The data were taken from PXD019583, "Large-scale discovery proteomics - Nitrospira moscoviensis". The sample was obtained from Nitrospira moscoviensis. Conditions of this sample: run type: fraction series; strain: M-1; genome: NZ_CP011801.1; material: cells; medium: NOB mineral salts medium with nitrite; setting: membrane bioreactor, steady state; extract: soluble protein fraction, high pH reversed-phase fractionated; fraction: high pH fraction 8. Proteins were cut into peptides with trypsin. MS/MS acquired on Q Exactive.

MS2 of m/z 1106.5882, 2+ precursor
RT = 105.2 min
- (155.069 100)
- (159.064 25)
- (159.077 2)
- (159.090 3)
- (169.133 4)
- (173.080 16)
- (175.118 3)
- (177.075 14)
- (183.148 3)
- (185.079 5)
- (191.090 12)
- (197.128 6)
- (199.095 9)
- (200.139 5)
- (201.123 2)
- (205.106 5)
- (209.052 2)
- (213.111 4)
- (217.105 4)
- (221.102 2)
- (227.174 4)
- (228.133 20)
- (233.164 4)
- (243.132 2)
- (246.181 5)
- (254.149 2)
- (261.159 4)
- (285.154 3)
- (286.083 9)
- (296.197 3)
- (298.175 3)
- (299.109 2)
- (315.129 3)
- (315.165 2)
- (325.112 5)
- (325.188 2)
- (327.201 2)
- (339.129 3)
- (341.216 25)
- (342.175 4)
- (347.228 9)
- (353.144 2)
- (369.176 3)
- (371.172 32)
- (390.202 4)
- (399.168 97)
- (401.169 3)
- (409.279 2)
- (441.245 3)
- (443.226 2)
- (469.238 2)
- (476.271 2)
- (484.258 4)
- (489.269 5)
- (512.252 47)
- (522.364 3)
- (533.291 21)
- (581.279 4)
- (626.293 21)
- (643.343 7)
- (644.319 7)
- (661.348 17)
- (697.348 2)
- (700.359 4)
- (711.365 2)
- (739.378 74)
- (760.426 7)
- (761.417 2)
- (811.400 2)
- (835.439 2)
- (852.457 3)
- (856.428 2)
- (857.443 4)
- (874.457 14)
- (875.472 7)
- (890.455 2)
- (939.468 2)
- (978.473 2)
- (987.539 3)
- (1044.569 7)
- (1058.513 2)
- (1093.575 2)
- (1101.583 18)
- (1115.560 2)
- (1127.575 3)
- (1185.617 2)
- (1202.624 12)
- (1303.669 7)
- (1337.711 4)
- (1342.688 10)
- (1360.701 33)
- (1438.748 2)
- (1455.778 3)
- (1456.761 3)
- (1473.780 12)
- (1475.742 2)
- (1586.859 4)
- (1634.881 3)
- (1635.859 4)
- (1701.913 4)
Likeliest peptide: C(+39.99)AALLNLLGTTGGINVQGETVK
Estimated probability: 0.40
Alternative assignments: anything else (0.60)
Neutral mass: 2211.162 Da
Fragment assignments:
b4: 399.168
b7: 739.378
b5: 512.252
y14: 1360.701
a4: 371.172
LLN internal: 341.216
b6: 626.293
y5: 533.291
LN internal: 228.133
y11: 1101.583
y6: 661.348
y8: 874.457
y15: 1473.780
y12: 1202.624
y14-H2O: 1342.688
b3: 286.083
y3: 347.228
y13: 1303.669
y6-NH3: 644.319
y10: 1044.569
y6-H2O: 643.343
LN-CO internal: 200.139
y2: 246.181
LL internal: 227.174
y8-NH3: 857.443
y16: 1586.859
a5: 484.258
NVQ internal: 342.175
b8: 852.457
QGE internal: 315.129
y15-H2O: 1455.778
y15-NH3: 1456.761
GIN internal: 285.154
y9: 987.539
GT internal: 159.077
TV internal: 201.123
b8-NH3: 835.439
b11-H2O: 1093.575
INV internal: 327.201
y4: 476.271
y12-NH3: 1185.617